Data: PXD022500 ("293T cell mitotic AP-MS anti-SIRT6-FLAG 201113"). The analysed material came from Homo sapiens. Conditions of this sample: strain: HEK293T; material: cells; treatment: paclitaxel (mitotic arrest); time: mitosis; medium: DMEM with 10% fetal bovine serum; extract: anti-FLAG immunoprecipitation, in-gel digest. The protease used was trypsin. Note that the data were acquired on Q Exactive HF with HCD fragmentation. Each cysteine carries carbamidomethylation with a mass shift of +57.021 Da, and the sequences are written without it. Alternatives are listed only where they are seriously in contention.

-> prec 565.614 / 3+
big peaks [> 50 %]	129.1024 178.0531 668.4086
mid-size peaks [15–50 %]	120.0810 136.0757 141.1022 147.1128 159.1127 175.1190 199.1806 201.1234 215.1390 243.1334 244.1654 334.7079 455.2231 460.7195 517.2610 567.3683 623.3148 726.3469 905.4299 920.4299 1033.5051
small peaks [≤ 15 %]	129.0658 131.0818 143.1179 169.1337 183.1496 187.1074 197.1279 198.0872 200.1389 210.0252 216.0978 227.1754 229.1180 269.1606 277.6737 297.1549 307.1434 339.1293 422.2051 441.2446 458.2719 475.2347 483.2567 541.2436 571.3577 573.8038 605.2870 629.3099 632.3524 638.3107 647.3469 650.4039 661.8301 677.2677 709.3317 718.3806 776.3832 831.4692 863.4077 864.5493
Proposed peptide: QQLLQGYDMLM[Oxidation]NPK (confidence 25%); or QQLLQGYDM[Oxidation]LMNPK (confidence 20%); or SHGRHSDSIARSPCK (confidence 15%)
Neutral mass: 1693.820 Da
Labelled peaks (best match): 129.10 -> y1-H2O, 136.08 -> Imm-Y, 147.11 -> y1, 244.17 -> y2, 441.24 -> y4-CH4SO